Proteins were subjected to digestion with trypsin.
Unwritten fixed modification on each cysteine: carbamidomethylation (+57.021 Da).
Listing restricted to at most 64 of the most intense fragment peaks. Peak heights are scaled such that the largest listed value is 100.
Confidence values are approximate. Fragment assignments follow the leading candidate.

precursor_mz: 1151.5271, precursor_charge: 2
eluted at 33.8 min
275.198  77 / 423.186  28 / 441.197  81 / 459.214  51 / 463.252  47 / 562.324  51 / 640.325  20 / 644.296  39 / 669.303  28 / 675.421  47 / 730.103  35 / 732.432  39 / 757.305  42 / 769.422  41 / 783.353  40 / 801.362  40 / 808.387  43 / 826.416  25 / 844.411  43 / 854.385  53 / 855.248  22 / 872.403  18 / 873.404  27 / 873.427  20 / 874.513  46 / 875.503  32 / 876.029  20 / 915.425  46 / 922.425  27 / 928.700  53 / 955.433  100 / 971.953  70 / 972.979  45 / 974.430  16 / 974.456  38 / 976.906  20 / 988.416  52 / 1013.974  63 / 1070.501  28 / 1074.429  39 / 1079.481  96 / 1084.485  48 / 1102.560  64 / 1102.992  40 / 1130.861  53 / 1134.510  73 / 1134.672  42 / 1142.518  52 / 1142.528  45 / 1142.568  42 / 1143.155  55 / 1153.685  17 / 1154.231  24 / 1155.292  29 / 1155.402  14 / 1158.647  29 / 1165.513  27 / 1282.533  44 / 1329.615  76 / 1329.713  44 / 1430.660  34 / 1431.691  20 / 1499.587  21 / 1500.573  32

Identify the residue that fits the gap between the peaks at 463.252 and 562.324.
A gap of 99.072 fits valine (V), residue mass 99.068.

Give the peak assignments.
m/z 441.197: b4-H2O+
m/z 459.214: b4+
m/z 463.252: y4+
m/z 562.324: y5+
m/z 669.303: b6-H2O+
m/z 732.432: y7+
m/z 783.353: b7-H2O+
m/z 801.362: b7+
m/z 808.387: y15++
m/z 844.411: a8+
m/z 854.385: b8-H2O+
m/z 872.403: b8+
m/z 874.513: y9+
m/z 922.425: y17++
m/z 955.433: b9-H2O+
m/z 971.953: y18++
m/z 1013.974: y19-NH3++
m/z 1070.501: b10+
m/z 1102.560: prec-H3PO4++
m/z 1142.518: prec-H2O++
m/z 1329.615: y12+
m/z 1430.660: y13+
m/z 1499.587: b13+

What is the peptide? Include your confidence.
EETVVENATPDY[Phospho]AAGLVSTQK [confident, 99%]

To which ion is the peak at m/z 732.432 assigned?
The signal at m/z 732.432 is annotated y7+: the last 7 residues (GLVSTQK), charge 1+.

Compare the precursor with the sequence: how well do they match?
Calculated m/z: 1151.5280; error: -0.7 ppm.

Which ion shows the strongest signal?
m/z 955.433 is assigned as b9-H2O+, that is, the first 9 residues (EETVVENAT), charge 1+ after loss of water.

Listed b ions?
b4, b7, b8, b10 and b13.